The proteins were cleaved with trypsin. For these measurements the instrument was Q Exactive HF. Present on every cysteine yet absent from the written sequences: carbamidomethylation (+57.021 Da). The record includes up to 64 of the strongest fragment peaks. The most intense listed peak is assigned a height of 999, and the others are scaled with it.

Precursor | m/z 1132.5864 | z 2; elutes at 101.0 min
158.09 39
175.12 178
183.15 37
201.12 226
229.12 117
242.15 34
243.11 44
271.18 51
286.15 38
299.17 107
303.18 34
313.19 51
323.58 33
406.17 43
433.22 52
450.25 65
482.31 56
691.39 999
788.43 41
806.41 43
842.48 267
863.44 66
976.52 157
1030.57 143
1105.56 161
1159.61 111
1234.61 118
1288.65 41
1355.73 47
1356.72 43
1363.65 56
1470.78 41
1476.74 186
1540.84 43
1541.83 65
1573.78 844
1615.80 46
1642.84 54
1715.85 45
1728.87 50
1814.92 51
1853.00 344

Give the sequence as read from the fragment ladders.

Taking the precursor at m/z 1132.5864 with its charge of 2+, we get a neutral mass of 2263.158 Da.

With water plus a proton (19.018) as the starting point, the y ladder from the C-terminus reads:
y1 175.12: +156.10 = R
y ion 303.18: +128.06 = perhaps Q, or A + G (order unknown)
y ion 450.25: +147.07 = F
y ion 691.39: +241.14 = perhaps L/I + Q (order unknown)
y ion 806.41: +115.02 = D
y ion 863.44: +57.03 = G
y ion 976.52: +113.08 = L/I
y ion 1105.56: +129.04 = E
y ion 1234.61: +129.05 = E
y ion 1363.65: +129.04 = E
y ion 1476.74: +113.09 = L/I
The last y ion falls 787.43 short of MH+, which corresponds to an unresolved gap

b ions read from the N-terminal end; the starting point is a proton (1.007):
b ion 406.17: +405.16 = an unresolved gap
b ion 788.43: +382.26 = an unresolved gap
b ion 1030.57: +242.14 = perhaps E + L/I, or K + N (order unknown)
b ion 1159.61: +129.04 = E
b ion 1288.65: +129.04 = E
b ion 1573.78: +285.13 = perhaps E + R, or V + W (order unknown)
b ion 1715.85: +142.07 = a mass that would fit A + A
b ion 1814.92: +99.07 = V

Together the steps give {405.16}{382.26}LEEELGD{142.07}VF{128.06}R, with each open stretch written as its mass. L is written for L/I.

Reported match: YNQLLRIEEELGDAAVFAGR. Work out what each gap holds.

405.16: YNQ, 405.165 by calculation
382.26: LLR, 382.269 by calculation
142.07: AA, 142.074 by calculation
128.06: AG, 128.059 by calculation
The peptide's calculated mass is 2263.160 Da.

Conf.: secure
Peak assignments: 158.09 [y1-NH3]; 175.12 [y1]; 242.15 [internal QL]; 243.11 [internal NQ]; 286.15 [y3-NH3]; 303.18 [y3]; 406.17 [b3]; 433.22 [y4-NH3]; 450.25 [y4]; 691.39 [y7]; 788.43 [b6]; 806.41 [y8]; 863.44 [y9]; 976.52 [y10]; 1030.57 [b8]; 1105.56 [y11]; 1159.61 [b9]; 1234.61 [y12]; 1288.65 [b10]; 1363.65 [y13]; 1476.74 [y14]; 1573.78 [b13]; 1615.80 [y15-NH3]; 1715.85 [b15]; 1728.87 [y16-NH3]; 1814.92 [b16]